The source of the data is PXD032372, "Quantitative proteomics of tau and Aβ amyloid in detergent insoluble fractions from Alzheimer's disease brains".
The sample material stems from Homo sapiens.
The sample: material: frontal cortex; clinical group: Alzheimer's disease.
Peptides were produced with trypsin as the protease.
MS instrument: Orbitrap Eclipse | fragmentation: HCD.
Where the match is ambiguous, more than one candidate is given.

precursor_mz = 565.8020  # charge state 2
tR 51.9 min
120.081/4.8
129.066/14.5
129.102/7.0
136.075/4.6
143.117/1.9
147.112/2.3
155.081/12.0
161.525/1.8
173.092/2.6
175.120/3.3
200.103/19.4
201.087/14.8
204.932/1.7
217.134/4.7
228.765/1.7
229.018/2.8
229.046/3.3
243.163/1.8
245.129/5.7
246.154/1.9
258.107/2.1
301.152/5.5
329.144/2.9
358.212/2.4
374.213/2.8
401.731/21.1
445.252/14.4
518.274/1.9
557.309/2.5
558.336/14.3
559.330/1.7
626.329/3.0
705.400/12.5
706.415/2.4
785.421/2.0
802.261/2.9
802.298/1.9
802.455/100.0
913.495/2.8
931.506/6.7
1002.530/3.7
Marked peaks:
immonium F: 120.081
b2: 129.066
int AE-CO: 173.092
y1: 175.120
b3: 200.103
int AE: 201.087
int PF-CO: 217.134
int PF: 245.129
y2: 246.154
a4: 301.152
b4: 329.144
int PFL: 358.212
y3: 374.213
y7^2: 401.731
y4: 445.252
int PFLAQ: 557.309
y5: 558.336
y6: 705.400
y7-NH3: 785.421
y7: 802.455
y8-H2O: 913.495
y8: 931.506
y9: 1002.530
Candidates:
1. GAAEPFLAQAR: 99%
Mods: none
Theoretical neutral mass: 1129.5880 Da
Matched intensity: 82%
Bond coverage: 9 of 10
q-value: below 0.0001
Precursor neutral mass: 1129.589 Da